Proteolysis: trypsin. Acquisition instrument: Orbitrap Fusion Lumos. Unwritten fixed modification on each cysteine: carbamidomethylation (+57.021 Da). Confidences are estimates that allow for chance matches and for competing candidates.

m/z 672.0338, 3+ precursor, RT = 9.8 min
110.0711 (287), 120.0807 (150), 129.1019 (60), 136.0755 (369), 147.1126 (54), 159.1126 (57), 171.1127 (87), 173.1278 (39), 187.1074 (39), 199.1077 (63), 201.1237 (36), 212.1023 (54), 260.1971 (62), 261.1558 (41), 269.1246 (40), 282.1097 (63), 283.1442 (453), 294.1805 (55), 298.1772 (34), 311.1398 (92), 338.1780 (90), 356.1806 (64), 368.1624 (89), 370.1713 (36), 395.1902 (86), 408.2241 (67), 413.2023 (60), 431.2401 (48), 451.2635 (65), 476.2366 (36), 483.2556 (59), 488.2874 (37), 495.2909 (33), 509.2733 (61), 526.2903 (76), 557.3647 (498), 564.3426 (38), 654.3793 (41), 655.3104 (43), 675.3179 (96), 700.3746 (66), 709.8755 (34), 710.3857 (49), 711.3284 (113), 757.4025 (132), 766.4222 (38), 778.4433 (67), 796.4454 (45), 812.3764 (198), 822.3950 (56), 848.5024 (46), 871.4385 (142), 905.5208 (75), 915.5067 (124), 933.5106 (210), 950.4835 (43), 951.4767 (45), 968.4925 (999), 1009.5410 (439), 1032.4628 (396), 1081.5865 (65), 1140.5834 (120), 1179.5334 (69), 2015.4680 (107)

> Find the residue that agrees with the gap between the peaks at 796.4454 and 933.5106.
The gap comes to 137.0652. The residue that fits is histidine (H), residue mass 137.0589.

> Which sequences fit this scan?
TPNGLILSHLPNGPTAHFK (0.99)

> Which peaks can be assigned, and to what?
m/z 110.0711: H immonium
m/z 120.0807: F immonium
m/z 129.1019: y1-H2O+
m/z 147.1126: y1+
m/z 171.1127: a2+
m/z 199.1077: b2+
m/z 269.1246: PNG internal
m/z 294.1805: y2+
m/z 370.1713: b4+
m/z 431.2401: y3+
m/z 451.2635: ILSH internal
m/z 476.2366: y9-NH3++
m/z 483.2556: b5+
m/z 495.2909: PNGLI internal
m/z 700.3746: y6+
m/z 709.8755: y13++
m/z 757.4025: y7+
m/z 766.4222: y14++
m/z 778.4433: b8-H2O+
m/z 796.4454: b8+
m/z 871.4385: y8+
m/z 905.5208: a9+
m/z 915.5067: b9-H2O+
m/z 933.5106: b9+
m/z 950.4835: y9-H2O+
m/z 951.4767: y9-NH3+
m/z 968.4925: y9+
m/z 1081.5865: y10+